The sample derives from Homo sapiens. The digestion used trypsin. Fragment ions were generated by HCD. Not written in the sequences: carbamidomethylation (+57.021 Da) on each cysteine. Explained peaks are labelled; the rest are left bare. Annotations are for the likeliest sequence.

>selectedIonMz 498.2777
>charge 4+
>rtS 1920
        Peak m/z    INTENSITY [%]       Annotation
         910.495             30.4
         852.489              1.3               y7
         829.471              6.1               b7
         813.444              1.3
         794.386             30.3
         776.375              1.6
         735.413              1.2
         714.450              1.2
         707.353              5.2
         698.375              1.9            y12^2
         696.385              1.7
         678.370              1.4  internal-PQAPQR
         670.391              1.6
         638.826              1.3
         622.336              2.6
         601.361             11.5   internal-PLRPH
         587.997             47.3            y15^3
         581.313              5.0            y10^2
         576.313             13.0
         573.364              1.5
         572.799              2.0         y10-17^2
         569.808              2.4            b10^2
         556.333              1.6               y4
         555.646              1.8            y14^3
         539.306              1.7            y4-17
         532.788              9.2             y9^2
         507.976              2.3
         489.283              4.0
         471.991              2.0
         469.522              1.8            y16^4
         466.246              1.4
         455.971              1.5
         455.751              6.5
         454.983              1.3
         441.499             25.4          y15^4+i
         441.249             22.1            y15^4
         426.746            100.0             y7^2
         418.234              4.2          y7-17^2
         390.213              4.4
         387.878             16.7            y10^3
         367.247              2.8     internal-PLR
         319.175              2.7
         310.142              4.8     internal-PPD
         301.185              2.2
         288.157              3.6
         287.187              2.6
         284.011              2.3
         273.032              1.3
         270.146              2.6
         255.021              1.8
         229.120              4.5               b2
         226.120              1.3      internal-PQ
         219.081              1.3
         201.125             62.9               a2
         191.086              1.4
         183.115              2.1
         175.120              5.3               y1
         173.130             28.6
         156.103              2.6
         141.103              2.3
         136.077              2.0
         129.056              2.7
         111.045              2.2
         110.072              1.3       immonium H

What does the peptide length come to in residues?
A total of 17 residues.

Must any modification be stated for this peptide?
No, nothing to report.

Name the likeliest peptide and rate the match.
1) DIPLRPHPPDPQAPQRR, confident, 99%